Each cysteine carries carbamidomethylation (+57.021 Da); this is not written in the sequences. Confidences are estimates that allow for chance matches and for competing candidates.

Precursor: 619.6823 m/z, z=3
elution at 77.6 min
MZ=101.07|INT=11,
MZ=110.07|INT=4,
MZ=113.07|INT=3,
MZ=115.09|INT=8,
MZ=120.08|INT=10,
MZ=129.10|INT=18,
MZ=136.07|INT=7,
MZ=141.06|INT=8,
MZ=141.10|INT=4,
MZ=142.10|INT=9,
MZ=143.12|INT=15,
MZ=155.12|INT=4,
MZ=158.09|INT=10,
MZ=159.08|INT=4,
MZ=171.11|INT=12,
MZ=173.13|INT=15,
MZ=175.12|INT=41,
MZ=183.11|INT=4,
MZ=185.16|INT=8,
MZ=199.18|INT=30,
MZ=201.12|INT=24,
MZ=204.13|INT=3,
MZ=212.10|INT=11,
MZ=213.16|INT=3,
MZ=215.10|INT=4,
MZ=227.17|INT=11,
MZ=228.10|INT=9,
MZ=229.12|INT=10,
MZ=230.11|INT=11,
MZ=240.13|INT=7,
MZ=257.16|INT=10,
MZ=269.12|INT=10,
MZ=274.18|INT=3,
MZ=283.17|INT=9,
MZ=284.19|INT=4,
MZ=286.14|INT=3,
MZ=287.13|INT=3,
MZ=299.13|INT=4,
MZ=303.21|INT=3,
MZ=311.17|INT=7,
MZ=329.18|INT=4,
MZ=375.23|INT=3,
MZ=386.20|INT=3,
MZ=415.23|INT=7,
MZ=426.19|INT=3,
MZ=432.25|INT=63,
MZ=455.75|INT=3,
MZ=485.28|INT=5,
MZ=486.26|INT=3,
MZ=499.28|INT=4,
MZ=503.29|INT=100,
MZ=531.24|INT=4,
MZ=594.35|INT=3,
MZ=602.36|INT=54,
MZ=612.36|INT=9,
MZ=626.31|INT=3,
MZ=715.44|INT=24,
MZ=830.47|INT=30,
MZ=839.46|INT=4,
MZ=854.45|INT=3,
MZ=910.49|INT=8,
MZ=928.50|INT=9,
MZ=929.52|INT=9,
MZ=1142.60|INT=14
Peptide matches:
1. LLGTQVSGTAVDLVAGTVR | near certain, 99%
Share of listed intensity explained: 81%; Backbone bonds with an ion: 11 of 18; Protein: ATP synthase subunit delta (atpH, Q9K4D6); Location: 71-89; Organism: Streptomyces coelicolor; Neutral mass: 1856.025 Da; Residues the ladder does not order: T4-A10
Annotated peaks:
175.12  y1
274.18  y2
375.23  y3
432.25  y4
503.29  y5
602.36  y6
715.44  y7
830.47  y8
227.17  b2
284.19  b3
928.50  b10
1142.60  b12
158.09  y1-NH3
257.16  y2-NH3
415.23  y4-NH3
485.28  y5-H2O
486.26  y5-NH3
594.35  b6-H2O
839.46  b9-H2O
910.49  b10-H2O
199.18  a2
141.06  int. GT-H2O
143.12  int. LG-CO
159.08  int. GT
171.11  int. LG
173.13  int. TV-CO
183.11  int. TV-H2O
185.16  int. LV-CO
201.12  int. TV
212.10  int. TQ-H2O
213.16  int. LV
215.10  int. VD
229.12  int. DL
230.11  int. TQ
269.12  int. GTQ-H2O
286.14  int. AVD
287.13  int. GTQ
311.17  int. TQV-H2O
329.18  int. TQV
386.20  int. GTQV
101.07  immonium Q

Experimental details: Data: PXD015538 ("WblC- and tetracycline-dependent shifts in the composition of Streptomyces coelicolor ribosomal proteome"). Species of origin: Streptomyces coelicolor A3(2). The study tests whether the antibiotic-responsive transcription factor WblC (WhiB7) changes the protein composition of ribosomes during tetracycline stress in Streptomyces coelicolor. 70S ribosome fractions from untreated wild type, tetracycline-treated wild type and tetracycline-treated ΔwblC cells were compared by label-free quantitative proteomics. Conditions of this sample: strain: A3(2); material: 70S ribosome fraction; genotype: wild type; treatment: untreated. For digestion, trypsin was used. Instrument and fragmentation method: Q Exactive, HCD.